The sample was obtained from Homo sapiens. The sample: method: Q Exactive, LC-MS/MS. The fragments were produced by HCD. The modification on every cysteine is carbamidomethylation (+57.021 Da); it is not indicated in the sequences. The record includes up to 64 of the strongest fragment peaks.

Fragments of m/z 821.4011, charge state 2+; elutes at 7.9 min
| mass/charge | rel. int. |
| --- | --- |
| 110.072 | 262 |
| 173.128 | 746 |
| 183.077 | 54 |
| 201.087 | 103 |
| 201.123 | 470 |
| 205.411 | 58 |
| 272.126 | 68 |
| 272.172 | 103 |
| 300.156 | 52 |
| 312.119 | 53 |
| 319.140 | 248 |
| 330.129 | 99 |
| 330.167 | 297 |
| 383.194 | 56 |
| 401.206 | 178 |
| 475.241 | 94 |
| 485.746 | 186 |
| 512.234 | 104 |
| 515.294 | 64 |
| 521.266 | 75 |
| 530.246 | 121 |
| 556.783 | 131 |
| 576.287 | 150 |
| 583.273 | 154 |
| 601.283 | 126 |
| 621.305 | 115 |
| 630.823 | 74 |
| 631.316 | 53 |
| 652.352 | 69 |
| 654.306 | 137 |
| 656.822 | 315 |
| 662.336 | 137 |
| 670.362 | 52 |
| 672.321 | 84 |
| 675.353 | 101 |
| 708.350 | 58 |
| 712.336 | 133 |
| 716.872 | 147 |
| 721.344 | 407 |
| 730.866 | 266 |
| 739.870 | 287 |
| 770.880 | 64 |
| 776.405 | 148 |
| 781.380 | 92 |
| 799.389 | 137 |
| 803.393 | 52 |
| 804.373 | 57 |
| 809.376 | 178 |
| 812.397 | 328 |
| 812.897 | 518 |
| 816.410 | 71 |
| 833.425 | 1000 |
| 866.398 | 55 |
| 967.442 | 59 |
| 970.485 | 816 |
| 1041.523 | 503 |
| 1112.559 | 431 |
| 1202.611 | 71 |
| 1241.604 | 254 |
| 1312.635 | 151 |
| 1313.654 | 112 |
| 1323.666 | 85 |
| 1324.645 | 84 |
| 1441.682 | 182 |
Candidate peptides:
1. TVEAEAAHGTVTRHY (firm, 99%)
Share of listed intensity explained: 87%
Bond coverage: 14 of 14
From protein: Isocitrate dehydrogenase [NADP] cytoplasmic (IDH1, O75874)
Position in protein: 302-316
Organism: Homo sapiens
Precursor neutral mass: 1640.788 Da
What each peak is: 833.425 (y7), 970.485 (y8), 173.128 (a2), 812.897 (precursor-NH3^2), 1041.523 (y9), 201.123 (b2), 1112.559 (y10), 721.344 (y13^2), 812.397 (precursor-H2O^2), 656.822 (y12^2), 330.167 (b3), 730.866 (b14^2), 110.072 (imm(H)), 1241.604 (y11), 319.140 (y2), 485.746 (y8^2), 1441.682 (y13), 401.206 (b4), 809.376 (b8), 583.273 (b6-H2O), 1312.635 (y12), 576.287 (y4), 776.405 (y6), 662.336 (b13^2), 654.306 (b7-H2O), 712.336 (y13-H2O^2), 556.783 (y10^2), 601.283 (b6), 530.246 (b5), 621.305 (y11^2), 512.234 (b5-H2O), 201.087 (int EA), 675.353 (y5), 330.129 (int EAE), 475.241 (y3), 781.380 (a8), 1323.666 (b13), 672.321 (b7), 521.266 (y9^2), 272.126 (int AEA), 770.880 (y14^2), 967.442 (b10), 383.194 (b4-H2O), 866.398 (b9), 183.077 (int EA-H2O), 312.119 (int EAE-H2O), 300.156 (int VEA)